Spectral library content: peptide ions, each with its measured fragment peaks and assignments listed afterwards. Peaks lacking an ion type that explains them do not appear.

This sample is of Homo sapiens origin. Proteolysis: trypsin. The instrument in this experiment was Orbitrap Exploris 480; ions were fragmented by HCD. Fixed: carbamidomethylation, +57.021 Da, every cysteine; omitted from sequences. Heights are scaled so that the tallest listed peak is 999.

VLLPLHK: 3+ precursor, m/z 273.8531
86.097	999	imm L/I
110.071	201	imm H
129.102	40	y(1)-H2O+
130.086	19	y(1)-NH3+
147.113	39	y(1)+
183.149	26	internal LP-CO
185.165	104	a(2)+
199.181	360	internal LL-CO
211.144	13	internal LP
213.160	30	b(2)+
227.176	56	internal LL
247.658	114	y(4)++
251.151	51	internal LH
266.162	103	y(2)-H2O+
284.172	243	y(2)+
304.200	19	y(5)++
348.204	101	internal PLH
379.245	15	y(3)-H2O+
397.256	60	y(3)+
476.298	42	y(4)-H2O+
494.309	414	y(4)+
607.393	26	y(5)+
How sure: near certain, 99%

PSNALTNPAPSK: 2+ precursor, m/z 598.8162
129.103	128	y(1)-H2O+
130.087	94	y(1)-NH3+
141.103	34	internal PA-CO
147.113	214	y(1)+
157.097	588	a(2)+
158.093	50	internal NA-CO
167.082	117	b(2)-H2O+
169.098	48	internal PA
185.092	446	b(2)+
186.088	42	internal NA
198.088	17	internal TN-H2O
202.083	69	internal SN
212.104	50	internal NP
216.099	62	internal TN
216.135	59	y(2)-H2O+
234.145	226	y(2)+
273.120	65	internal SNA
281.125	156	b(3)-H2O+
283.141	36	internal NPA
299.136	268	b(3)+
313.188	112	y(3)-H2O+
331.198	999	y(3)+
342.178	80	a(4)+
352.163	23	b(4)-H2O+
353.147	46	b(4)-NH3+
353.183	15	internal PAPS
370.173	243	b(4)+
384.189	24	internal TNPA
402.236	54	y(4)+
455.263	53	a(5)+
466.231	20	b(5)-NH3+
481.280	18	y(5)-H2O+
483.258	51	b(5)+
499.289	330	y(5)+
566.299	22	b(6)-H2O+
590.308	21	precursor-NH3++
596.306	22	y(6)-NH3+
613.333	90	y(6)+
680.339	19	b(7)-H2O+
681.323	37	b(7)-NH3+
698.349	54	b(7)+
714.380	180	y(7)+
827.465	139	y(8)+
849.415	16	b(9)-NH3+
898.502	91	y(9)+
1012.545	112	y(10)+
1081.567	17	y(11)-H2O+
1082.556	24	y(11)-NH3+
1099.578	145	y(11)+
How sure: near certain, 99%